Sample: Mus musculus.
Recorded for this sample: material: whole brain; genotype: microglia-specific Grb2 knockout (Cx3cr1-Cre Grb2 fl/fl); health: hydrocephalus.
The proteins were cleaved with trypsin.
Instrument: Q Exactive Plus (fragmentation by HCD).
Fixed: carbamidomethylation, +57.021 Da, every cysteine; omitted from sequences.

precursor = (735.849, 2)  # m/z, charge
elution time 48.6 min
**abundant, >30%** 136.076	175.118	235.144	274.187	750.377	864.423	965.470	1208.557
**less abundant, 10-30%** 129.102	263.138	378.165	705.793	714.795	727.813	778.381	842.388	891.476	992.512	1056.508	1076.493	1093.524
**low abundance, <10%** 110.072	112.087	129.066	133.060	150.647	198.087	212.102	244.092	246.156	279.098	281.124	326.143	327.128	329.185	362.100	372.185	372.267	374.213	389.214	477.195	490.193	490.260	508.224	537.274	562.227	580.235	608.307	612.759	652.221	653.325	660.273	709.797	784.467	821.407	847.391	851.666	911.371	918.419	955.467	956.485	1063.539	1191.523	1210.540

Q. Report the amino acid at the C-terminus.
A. It is arginine (R).

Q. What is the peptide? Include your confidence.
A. VYDQTNPYTDVR (0.99)

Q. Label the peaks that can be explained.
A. imm. R-NH3 at 112.087, imm. Y at 136.076, y1 at 175.118, internal NP at 212.102, a2 at 235.144, internal DQ at 244.092, b2 at 263.138, y2 at 274.187, internal YD at 279.098, y3-NH3 at 372.185, b3 at 378.165, y3 at 389.214, internal PYTD at 477.195, y4 at 490.260, y5 at 653.325, y6 at 750.377, y7-NH3 at 847.391, y7 at 864.423, y8 at 965.470, y9-NH3 at 1076.493, y9 at 1093.524, y10-NH3 at 1191.523, y10 at 1208.557
Likely also present: AGAGSATLSM(+15.99)AYAGAR (2+, m/z 735.85): b2 at 129.066, y2 at 246.156, y4 at 374.213, y5 at 537.274, y9 at 955.467, y10 at 1056.508